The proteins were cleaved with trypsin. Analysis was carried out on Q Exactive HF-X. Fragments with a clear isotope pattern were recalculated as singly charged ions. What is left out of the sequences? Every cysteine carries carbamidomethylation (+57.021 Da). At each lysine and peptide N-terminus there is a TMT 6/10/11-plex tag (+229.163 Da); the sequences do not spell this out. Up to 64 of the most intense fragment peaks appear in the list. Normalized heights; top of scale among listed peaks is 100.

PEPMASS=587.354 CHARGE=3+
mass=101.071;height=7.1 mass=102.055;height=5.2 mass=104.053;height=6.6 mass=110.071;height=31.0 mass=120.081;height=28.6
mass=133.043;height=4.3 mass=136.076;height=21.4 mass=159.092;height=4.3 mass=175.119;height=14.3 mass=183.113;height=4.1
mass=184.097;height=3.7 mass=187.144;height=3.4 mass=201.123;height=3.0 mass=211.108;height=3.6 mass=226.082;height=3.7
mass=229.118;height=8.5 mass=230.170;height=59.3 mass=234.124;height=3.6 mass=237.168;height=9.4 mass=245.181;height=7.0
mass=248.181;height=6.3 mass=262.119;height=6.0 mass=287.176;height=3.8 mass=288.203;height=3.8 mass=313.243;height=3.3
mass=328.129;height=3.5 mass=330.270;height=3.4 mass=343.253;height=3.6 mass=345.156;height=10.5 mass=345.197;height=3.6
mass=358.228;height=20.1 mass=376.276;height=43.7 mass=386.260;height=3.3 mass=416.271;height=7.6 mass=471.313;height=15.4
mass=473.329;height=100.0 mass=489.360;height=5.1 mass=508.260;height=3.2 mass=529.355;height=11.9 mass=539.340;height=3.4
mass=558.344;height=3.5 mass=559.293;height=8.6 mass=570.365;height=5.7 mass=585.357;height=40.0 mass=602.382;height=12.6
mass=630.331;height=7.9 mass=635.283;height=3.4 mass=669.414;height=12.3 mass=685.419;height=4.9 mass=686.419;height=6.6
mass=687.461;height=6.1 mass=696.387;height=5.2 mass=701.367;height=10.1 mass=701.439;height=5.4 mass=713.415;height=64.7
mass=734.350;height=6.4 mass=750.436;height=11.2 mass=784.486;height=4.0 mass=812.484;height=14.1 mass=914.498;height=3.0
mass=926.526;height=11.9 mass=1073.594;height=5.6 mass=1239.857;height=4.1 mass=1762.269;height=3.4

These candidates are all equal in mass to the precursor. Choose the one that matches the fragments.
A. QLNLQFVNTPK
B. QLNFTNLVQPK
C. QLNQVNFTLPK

C, i.e. QLNQVNFTLPK. Looking at matched b and y ions, we get 6 for A, 6 for B and 11 for C.

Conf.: 99%
Fragment assignments:
  376.28 y1
  473.33 y2
  237.17 y2++
  687.46 y4
  358.23 b1
  471.31 b2
  585.36 b3
  713.42 b4
  812.48 b5
  926.53 b6
  1073.59 b7
  696.39 b4-NH3
  685.42 a4
  784.49 a5
  234.12 int. NF-CO
  262.12 int. NF
  101.07 immonium Q
  120.08 immonium F
  230.17 cleaved tag